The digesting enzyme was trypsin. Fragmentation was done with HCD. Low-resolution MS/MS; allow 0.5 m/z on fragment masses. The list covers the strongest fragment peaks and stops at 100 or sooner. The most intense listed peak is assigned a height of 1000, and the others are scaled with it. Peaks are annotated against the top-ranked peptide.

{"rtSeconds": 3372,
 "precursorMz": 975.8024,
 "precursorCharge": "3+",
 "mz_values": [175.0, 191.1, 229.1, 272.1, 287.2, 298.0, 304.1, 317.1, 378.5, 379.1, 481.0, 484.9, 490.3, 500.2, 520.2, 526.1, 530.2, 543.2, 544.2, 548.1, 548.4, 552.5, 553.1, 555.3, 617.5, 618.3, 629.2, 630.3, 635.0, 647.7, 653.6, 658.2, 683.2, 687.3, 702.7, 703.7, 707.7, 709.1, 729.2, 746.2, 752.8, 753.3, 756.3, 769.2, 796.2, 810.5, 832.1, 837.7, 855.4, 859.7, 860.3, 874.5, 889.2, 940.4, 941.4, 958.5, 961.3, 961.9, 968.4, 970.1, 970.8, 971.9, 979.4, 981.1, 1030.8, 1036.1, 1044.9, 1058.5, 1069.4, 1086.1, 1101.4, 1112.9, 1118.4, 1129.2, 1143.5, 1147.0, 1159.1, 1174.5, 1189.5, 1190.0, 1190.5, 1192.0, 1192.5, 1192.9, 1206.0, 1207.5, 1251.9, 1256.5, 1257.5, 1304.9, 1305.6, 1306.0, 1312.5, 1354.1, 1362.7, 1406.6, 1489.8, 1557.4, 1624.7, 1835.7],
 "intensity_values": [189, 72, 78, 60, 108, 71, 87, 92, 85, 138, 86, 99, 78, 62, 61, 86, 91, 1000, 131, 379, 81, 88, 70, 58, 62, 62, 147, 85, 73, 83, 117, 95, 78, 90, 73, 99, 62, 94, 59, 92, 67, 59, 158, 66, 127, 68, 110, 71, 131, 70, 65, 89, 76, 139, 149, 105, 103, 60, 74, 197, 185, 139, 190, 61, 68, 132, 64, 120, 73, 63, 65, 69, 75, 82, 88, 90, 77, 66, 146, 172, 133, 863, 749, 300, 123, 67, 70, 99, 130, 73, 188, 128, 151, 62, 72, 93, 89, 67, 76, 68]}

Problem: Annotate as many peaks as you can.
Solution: 175.0: y1, 229.1: y2-NH3, 272.1: y5++, 304.1: b2, 317.1: y3, 379.1: b6++, 484.9: b8++, 520.2: a4, 526.1: y5-NH3, 530.2: b4-H2O, 543.2: y5, 544.2: y5 iso1, 548.1: b4, 653.6: y17+++ or b11++, 658.2: y6, 746.2: y13++, 753.3: b13++, 756.3: b6, 855.4: b7, 940.4: a8, 961.3: y8, 968.4: b8, 979.4: y17++, 1036.1: y18++, 1058.5: y9-NH3, 1190.0: y21++, 1192.0: b20++, 1256.5: y11-NH3, 1305.6: b11

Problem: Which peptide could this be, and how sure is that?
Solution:
1. FREDAHVLYSSEAFPTNFRDPEAAR, 0.99

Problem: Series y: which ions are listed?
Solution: y1, y3, y5, y6, y8, y13, y17, y18 and y21.

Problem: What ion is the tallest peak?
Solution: m/z 543.2 is assigned as y5, that is, the last 5 residues (PEAAR), charge 1+.

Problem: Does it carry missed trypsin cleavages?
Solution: 2, located after R2 and R19.